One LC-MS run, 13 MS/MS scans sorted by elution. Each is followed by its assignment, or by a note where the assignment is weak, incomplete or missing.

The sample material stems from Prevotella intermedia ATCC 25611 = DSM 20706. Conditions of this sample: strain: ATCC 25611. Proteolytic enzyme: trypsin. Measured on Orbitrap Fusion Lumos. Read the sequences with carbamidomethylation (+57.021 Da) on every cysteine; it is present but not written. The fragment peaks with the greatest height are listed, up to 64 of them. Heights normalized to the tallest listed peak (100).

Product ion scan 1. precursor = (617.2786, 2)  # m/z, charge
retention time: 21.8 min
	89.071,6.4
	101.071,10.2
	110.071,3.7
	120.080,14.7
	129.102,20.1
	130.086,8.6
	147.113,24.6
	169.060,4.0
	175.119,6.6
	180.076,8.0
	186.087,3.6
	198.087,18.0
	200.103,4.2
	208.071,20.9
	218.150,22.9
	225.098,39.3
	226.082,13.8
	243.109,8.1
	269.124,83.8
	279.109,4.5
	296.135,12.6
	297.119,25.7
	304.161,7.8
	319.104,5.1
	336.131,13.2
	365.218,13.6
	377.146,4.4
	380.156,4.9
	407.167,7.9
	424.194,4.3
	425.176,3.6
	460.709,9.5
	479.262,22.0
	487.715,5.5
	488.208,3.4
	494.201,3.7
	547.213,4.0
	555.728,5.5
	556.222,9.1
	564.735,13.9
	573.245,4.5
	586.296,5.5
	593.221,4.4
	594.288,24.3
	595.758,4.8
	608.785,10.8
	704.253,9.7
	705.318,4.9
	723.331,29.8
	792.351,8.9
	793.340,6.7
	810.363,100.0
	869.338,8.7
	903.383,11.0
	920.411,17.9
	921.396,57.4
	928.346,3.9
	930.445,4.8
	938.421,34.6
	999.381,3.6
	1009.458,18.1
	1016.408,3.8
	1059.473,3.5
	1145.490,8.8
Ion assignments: none
Top hit: none found

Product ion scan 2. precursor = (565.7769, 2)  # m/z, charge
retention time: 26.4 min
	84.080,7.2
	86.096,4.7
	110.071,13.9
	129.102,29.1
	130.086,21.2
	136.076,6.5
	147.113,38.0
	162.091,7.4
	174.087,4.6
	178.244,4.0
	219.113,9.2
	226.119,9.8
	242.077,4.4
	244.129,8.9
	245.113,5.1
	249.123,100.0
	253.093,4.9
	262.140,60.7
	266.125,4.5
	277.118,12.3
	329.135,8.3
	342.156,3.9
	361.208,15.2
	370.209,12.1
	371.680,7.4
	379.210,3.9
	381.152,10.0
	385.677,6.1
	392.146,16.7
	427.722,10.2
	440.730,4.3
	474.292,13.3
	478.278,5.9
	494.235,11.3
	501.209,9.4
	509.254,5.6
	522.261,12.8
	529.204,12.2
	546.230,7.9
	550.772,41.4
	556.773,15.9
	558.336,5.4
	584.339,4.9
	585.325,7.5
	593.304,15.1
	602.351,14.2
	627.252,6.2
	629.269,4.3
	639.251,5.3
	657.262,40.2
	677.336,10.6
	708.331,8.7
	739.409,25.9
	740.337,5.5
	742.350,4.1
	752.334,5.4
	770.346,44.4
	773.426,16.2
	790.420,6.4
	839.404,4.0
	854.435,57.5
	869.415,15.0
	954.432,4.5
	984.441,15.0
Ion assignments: 249.123 a2 | 262.140 y2 | 854.435 y7 | 770.346 b6 | 657.262 b5 | 147.113 y1 | 129.102 y1-H2O | 739.409 y6 | 130.086 y1-NH3 | 392.146 b3 | 556.773 precursor-H2O^2 | 361.208 y3 | 869.415 b7 | 984.441 b8 | 602.351 y5 | 110.071 imm(H) | 474.292 y4 | 277.118 b2 | 529.204 b4 | 370.209 y6^2 | 494.235 int DHQL | 427.722 y7^2 | 381.152 int DHQ | 501.209 a4 | 244.129 y2-H2O | 329.135 b5^2 | 585.325 y5-NH3 | 84.080 imm(K-NH3) | 136.076 imm(Y) | 385.677 b6^2 | 478.278 int HQLV | 509.254 y8^2 | 752.334 b6-H2O | 639.251 b5-H2O | 245.113 y2-NH3 | 253.093 int DH | 584.339 y5-H2O | 86.096 imm(L/I) | 266.125 int HQ | 629.269 a5 | 742.350 a6 | 379.210 int HQL
Top hit: [Delta:H(2)C(2)]-SYDHQLVDK
Confidence: 0.85
Other possibilities: none found

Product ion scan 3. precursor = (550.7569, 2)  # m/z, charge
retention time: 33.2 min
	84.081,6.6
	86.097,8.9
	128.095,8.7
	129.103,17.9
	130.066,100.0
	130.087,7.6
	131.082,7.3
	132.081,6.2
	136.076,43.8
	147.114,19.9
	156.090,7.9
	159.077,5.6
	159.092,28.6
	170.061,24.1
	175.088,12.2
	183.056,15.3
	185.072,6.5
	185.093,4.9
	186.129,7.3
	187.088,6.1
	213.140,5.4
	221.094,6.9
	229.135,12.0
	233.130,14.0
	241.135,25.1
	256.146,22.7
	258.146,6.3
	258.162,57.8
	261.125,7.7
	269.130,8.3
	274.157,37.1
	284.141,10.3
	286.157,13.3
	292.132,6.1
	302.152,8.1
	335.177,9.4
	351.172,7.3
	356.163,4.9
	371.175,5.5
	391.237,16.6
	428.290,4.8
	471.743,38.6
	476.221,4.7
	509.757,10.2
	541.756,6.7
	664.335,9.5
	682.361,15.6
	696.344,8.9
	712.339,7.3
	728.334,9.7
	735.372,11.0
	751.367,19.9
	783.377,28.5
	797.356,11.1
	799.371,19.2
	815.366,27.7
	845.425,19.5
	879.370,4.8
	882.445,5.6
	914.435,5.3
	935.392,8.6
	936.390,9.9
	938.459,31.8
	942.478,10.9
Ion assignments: 258.162 a2 | 136.076 imm(Y) | 159.092 imm(W) | 815.366 y7 | 751.367 y7-CH4SO | 147.114 y1 | 129.103 y1-H2O | 286.157 b2 | 797.356 y7-H2O | 936.390 b8-H2O | 728.334 y6 | 664.335 y6-CH4SO | 130.087 y1-NH3 | 351.172 y3 | 541.756 precursor-H2O^2 | 84.081 imm(K-NH3) | 914.435 y8
Top hit: WVSP[Oxidation]TYGM[Oxidation]K
Confidence: 0.70
Other possibilities: none found

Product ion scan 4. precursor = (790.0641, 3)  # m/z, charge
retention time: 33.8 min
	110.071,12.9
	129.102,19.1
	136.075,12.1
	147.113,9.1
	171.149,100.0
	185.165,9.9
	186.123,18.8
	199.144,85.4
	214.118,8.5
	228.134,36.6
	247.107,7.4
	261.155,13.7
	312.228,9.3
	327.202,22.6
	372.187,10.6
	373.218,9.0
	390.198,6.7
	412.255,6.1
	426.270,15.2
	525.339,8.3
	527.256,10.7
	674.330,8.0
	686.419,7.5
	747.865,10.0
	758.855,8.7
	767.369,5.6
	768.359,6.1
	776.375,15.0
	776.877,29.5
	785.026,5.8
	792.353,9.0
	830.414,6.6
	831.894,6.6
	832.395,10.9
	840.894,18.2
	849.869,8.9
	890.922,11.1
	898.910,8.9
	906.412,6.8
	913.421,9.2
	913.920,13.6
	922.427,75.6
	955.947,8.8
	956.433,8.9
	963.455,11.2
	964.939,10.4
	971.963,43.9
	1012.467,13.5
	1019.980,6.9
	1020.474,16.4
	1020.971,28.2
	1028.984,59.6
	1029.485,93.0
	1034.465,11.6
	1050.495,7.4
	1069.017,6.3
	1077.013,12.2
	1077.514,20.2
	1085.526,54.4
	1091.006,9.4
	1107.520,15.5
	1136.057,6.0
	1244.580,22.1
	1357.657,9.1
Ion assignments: none
Top hit: no peptide assigned

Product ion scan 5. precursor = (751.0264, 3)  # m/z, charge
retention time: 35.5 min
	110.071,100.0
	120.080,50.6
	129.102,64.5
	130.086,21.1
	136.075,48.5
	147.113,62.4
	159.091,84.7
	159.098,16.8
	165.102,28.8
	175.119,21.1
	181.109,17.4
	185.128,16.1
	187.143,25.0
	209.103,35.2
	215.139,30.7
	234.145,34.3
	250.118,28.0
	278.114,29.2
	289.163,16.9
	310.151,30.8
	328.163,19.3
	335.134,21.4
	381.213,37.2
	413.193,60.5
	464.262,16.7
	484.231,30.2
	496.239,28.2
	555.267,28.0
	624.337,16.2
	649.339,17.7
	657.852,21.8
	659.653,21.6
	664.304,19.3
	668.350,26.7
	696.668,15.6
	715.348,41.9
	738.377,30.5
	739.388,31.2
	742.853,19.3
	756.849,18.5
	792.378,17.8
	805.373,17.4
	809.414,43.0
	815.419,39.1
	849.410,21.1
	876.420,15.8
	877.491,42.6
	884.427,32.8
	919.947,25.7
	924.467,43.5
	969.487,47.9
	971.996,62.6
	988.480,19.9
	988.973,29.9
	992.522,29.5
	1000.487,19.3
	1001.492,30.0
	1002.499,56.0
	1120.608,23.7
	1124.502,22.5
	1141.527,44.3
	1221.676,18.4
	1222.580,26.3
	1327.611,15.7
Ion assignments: 110.071 imm(H) | 159.091 imm(W) | 129.102 y1-H2O | 147.113 y1 | 413.193 b3 | 120.080 imm(F) | 1141.527 y9 | 924.467 b10 | 809.414 y7 | 381.213 y3 | 209.103 int HA | 234.145 y2 | 884.427 y16^2 | 739.388 b7 | 738.377 y6 | 484.231 b4 | 496.239 y4 | 555.267 b5 | 668.350 b6 | 919.947 y17^2 | 1124.502 y9-NH3 | 130.086 y1-NH3 | 988.480 y18^2 | 664.304 y10^2 | 756.849 y13^2 | 181.109 int HA-CO | 805.373 b15-H2O^2 | 624.337 y5 | 185.128 int AL | 1327.611 y10
Top hit: FQHAALAGGAWNW[Dioxidation]ANKDFSK
Confidence: 0.85
Other possibilities: none found

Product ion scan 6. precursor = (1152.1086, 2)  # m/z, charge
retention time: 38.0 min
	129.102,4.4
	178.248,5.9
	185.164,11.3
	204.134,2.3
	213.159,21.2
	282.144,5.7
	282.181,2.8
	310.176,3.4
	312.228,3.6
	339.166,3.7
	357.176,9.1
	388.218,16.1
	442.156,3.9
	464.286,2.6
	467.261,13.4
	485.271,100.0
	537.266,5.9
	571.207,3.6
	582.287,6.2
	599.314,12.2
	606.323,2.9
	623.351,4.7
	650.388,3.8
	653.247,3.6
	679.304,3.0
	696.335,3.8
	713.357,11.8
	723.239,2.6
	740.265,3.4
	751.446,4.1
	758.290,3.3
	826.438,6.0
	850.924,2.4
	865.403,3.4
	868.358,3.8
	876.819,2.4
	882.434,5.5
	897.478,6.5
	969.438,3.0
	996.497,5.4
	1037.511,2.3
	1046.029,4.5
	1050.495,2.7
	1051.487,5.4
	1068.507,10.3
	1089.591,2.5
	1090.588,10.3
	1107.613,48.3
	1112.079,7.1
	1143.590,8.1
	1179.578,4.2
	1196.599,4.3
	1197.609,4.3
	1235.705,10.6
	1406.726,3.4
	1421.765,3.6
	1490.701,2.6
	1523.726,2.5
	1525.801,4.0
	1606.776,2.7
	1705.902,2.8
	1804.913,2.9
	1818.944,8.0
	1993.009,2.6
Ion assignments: 485.271 y5 | 1107.613 y11 | 213.159 b2 | 388.218 y4 | 467.261 y5-H2O | 599.314 y6 | 713.357 y7 | 185.164 a2 | 1235.705 y12 | 1090.588 y11-NH3 | 1068.507 b10 | 1143.590 precursor-NH3^2 | 1818.944 b17 | 897.478 y9 | 582.287 y6-NH3 | 826.438 y8 | 282.144 int PPS | 882.434 b9 | 996.497 y19^2 | 1051.487 b10-NH3 | 623.351 int PLAINN | 1046.029 y20^2 | 129.102 y1-H2O | 1197.609 b11 M+1 | 1196.599 b11 | 1179.578 b11-NH3 | 696.335 y7-NH3 | 339.166 int PPSG | 312.228 b3 | 1406.726 b13 | 865.403 b9-NH3 | 282.181 int PLA | 1050.495 b10-H2O | 464.286 b5-H2O | 1089.591 y11-H2O | 204.134 y2 | 1037.511 y20-NH3^2
Top hit: VLVST[Dehydrated]DGNNWKPLAINNPPSGK
Confidence: 0.45
Other possibilities: VLVS[Dehydrated]TDGNNWKPLAINNPPSGK (prob. 0.40); VLVSTD[Dehydrated]GNNWKPLAINNPPSGK (prob. 0.05)

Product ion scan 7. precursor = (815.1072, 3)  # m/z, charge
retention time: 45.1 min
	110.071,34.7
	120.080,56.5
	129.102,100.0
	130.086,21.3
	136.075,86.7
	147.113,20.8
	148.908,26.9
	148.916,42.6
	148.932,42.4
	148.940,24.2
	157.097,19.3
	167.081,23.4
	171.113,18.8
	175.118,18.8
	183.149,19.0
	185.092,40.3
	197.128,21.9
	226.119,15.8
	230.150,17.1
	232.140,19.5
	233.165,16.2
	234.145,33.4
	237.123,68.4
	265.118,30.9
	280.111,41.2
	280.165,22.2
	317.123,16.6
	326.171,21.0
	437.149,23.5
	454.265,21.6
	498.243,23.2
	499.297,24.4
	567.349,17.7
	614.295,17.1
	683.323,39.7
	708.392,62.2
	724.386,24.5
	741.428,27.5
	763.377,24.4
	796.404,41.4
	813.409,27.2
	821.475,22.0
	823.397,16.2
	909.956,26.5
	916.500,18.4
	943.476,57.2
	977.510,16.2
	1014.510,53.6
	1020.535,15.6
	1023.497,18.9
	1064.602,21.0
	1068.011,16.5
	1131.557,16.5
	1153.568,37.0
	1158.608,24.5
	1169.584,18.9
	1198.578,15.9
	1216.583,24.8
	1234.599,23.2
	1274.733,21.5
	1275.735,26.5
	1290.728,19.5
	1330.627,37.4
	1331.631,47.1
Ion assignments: 129.102 y1-H2O | 136.075 imm(Y) | 708.392 y6 | 120.080 imm(F) | 234.145 y2 | 821.475 y7 | 454.265 int DKLP | 130.086 y1-NH3 | 1064.602 y9 | 147.113 y1 | 1290.728 y11 | 230.150 b2 | 977.510 y18^2
Top hit: KTFLAESTFGAP[Oxidation]LDKLPTYLSK
Confidence: 0.25
Other possibilities: none found

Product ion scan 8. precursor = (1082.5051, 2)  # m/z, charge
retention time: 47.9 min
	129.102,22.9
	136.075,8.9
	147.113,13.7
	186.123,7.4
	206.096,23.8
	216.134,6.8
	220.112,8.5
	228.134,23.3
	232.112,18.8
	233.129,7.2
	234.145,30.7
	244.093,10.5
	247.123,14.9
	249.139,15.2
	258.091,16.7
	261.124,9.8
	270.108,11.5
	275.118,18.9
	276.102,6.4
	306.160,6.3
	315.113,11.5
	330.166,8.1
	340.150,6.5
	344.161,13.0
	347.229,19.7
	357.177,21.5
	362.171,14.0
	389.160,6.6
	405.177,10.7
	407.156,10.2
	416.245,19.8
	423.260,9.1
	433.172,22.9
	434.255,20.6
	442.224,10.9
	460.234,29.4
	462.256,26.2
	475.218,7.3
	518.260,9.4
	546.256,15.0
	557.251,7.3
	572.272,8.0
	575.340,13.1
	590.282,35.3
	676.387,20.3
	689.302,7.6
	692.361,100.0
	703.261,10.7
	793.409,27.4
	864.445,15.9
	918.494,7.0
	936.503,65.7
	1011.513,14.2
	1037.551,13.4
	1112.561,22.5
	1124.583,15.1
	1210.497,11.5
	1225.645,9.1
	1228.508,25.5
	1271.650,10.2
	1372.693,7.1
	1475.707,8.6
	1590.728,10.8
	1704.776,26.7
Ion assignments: 692.361 y6 | 793.409 y7 | 228.134 b2 | 433.172 int PGDY | 129.102 y1-H2O | 1112.561 y10 | 357.177 b3 | 864.445 y8 | 546.256 int PGDYI | 1011.513 y9 | 362.171 int M[Oxidation]IT | 147.113 y1 | 344.161 int M[Oxidation]IT-H2O | 270.108 int PGD | 407.156 int NEY | 423.260 y3 | 1225.645 y11 | 136.075 imm(Y) | 340.150 b3-NH3
Top hit: LNEYANSM[Oxidation]ITFATPGDYIK
Confidence: 0.90
Other possibilities: none found

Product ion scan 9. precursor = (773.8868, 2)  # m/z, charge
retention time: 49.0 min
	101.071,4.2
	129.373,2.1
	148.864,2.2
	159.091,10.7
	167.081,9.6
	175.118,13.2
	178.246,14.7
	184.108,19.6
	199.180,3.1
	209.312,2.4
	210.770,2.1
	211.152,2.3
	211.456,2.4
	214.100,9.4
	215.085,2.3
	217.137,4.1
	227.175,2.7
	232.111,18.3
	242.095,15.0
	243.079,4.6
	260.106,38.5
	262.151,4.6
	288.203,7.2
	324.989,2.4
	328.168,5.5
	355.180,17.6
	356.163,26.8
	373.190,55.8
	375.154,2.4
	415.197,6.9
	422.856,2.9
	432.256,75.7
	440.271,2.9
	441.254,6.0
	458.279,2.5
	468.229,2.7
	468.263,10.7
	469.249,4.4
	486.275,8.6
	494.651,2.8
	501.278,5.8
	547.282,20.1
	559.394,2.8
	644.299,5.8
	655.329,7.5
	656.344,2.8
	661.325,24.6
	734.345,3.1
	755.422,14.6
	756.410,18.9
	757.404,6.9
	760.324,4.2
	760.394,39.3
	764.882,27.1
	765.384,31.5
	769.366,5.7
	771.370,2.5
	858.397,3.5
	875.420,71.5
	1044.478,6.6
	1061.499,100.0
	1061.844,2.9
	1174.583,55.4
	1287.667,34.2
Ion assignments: 1061.499 y9 | 432.256 y4 | 875.420 y8 | 373.190 b3 | 1174.583 y10 | 760.394 y7 | 260.106 b2 | 1287.667 y11 | 765.384 precursor-H2O^2 M+1 | 764.882 precursor-H2O^2 | 356.163 b3-NH3 | 661.325 y6 | 547.282 y5 | 232.111 a2 | 355.180 b3-H2O | 242.095 b2-H2O | 175.118 y1 | 468.263 b4-H2O | 159.091 imm(W) | 486.275 b4 | 655.329 b5-NH3 | 415.197 int LWD | 1044.478 y9-NH3 | 644.299 y6-NH3 | 769.366 b6-H2O | 243.079 b2-NH3 | 262.151 y2 | 469.249 b4-NH3 | 101.071 a1 | 858.397 y8-NH3 | 199.180 int LL-CO | 227.175 int LL | 458.279 a4
Top hit: QMLLWDVNN[Deamidated]GISR
Confidence: 0.99
Other possibilities: none found

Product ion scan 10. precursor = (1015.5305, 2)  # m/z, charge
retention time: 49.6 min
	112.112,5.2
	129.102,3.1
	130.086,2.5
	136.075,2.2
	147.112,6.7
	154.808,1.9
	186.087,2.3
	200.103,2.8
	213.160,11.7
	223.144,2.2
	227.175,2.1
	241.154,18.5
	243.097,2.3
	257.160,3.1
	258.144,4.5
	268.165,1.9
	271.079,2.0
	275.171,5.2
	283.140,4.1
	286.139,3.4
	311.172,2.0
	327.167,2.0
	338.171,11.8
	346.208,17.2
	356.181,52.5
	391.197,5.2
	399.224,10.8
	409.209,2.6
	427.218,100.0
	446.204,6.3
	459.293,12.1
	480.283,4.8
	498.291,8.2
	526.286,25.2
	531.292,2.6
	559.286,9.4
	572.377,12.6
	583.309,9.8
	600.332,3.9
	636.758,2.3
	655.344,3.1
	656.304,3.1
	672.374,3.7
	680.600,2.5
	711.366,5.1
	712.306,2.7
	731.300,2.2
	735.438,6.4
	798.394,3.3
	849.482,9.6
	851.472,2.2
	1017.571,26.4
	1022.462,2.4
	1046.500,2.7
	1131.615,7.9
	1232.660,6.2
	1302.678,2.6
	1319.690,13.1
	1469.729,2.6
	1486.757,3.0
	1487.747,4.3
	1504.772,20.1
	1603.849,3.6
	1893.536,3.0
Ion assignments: 427.218 b4 | 356.181 b3 | 1017.571 y9 | 526.286 b5 | 1504.772 y14 | 241.154 b2 | 346.208 y3 | 1319.690 y12 | 572.377 y5 | 459.293 y4 | 338.171 b3-H2O | 213.160 a2 | 399.224 a4 | 583.309 b6 | 849.482 y7 | 559.286 int PANYL | 498.291 a5 | 1131.615 y10 | 147.112 y1 | 735.438 y6 | 446.204 int PANY | 1232.660 y11 | 112.112 a1 | 391.197 int NYL | 275.171 y2 | 711.366 b7 | 258.144 y2-NH3 | 1487.747 y14-NH3 | 283.140 int NPA | 672.374 int PANYLI | 1603.849 y15 | 286.139 int DAV | 798.394 b8 | 129.102 y1-H2O | 257.160 y2-H2O | 1486.757 y14-H2O | 200.103 int AQ | 1302.678 y12-NH3 | 409.209 b4-H2O | 130.086 y1-NH3 | 186.087 int GQ | 223.144 b2-H2O | 136.075 imm(Y) | 227.175 int LI
Top hit: [Delta:H(2)C(2)]-ITDAVGQSTNPANYLIAQK
Confidence: 0.90
Other possibilities: none found

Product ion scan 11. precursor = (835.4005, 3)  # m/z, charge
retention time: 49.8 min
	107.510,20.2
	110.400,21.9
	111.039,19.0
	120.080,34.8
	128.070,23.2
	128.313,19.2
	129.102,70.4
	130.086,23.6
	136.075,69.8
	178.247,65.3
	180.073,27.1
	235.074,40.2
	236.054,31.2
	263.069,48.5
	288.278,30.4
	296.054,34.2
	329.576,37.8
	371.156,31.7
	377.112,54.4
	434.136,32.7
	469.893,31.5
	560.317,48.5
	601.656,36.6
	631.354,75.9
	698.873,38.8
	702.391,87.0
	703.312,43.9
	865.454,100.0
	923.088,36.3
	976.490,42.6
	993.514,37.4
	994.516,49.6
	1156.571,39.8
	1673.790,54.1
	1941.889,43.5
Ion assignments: 865.454 y8 | 702.391 y7 | 631.354 y6 | 129.102 y1-H2O | 136.075 imm(Y) | 377.112 b3 | 1673.790 y15 | 560.317 y5 | 263.069 b2 | 703.312 b6 | 976.490 y9-NH3 | 235.074 a2 | 1156.571 y10 | 993.514 y9 | 120.080 imm(F) | 371.156 int PGTD | 130.086 y1-NH3
Top hit: N[Deamidated]M[Oxidation]NLNVKPGTDFYQYAAGGWLK
Confidence: 0.85
Other possibilities: none found

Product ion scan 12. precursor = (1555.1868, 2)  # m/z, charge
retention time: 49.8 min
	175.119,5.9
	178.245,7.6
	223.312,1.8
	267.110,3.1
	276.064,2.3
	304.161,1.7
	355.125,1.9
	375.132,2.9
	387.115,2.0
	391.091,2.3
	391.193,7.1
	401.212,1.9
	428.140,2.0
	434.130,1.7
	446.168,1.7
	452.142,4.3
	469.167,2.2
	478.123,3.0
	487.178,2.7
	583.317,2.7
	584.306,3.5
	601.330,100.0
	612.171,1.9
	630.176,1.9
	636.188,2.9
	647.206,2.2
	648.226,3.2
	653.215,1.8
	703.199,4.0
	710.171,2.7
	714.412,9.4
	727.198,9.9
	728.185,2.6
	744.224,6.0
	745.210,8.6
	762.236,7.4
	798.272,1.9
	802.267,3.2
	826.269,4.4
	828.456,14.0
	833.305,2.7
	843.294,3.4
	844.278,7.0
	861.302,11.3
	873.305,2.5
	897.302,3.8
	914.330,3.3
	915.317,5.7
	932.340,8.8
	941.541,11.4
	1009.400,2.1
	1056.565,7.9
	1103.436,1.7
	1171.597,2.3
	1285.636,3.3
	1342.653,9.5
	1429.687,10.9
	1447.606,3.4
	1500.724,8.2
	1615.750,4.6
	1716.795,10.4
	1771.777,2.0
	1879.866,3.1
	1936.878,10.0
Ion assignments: 601.330 y5 | 828.456 y7 | 941.541 y8 | 861.302 b7 | 1429.687 y13 | 1716.795 y16 | 1936.878 y18 | 1342.653 y12 | 714.412 y6 | 932.340 b8 | 745.210 b6-NH3 | 1500.724 y14 | 1056.565 y9 | 762.236 b6 | 391.193 y3 | 844.278 b7-NH3 | 744.224 b6-H2O | 175.119 y1 | 915.317 b8-NH3 | 1615.750 y15 | 584.306 y5-NH3 | 843.294 b7-H2O | 914.330 b8-H2O | 1285.636 y11 | 267.110 b2-H2O | 1879.866 y17 | 478.123 int SDCD | 375.132 int CDV | 583.317 y5-H2O | 487.178 b4 | 833.305 a7 | 1171.597 y10 | 276.064 int DC | 391.091 int DCD | 469.167 b4-H2O | 647.206 b5 | 630.176 b5-NH3 | 355.125 b3-NH3 | 446.168 int CDVA | 304.161 y2
Top hit: [Acetyl]-QNSDCDVAIQGYTDASGNDDINIPLSER
Confidence: 0.60
Other possibilities: none found

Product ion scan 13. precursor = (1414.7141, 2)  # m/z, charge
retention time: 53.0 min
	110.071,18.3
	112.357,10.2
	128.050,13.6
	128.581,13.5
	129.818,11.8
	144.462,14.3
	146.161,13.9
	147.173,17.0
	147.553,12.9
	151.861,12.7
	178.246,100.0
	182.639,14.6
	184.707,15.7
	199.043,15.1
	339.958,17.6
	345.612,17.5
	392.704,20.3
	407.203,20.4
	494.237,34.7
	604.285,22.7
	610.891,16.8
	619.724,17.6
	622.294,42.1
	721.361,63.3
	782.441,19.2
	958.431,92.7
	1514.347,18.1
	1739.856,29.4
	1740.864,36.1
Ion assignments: 958.431 y8 | 721.361 b6 | 622.294 b5 | 1740.864 y16 M+1 | 494.237 b4 | 1739.856 y16 | 604.285 b5-H2O | 407.203 b3 | 110.071 imm(H)
Top hit: [Formyl]-QLHSQVPATVPANSSIVLPMSFYADK
Confidence: 0.40
Other possibilities: none found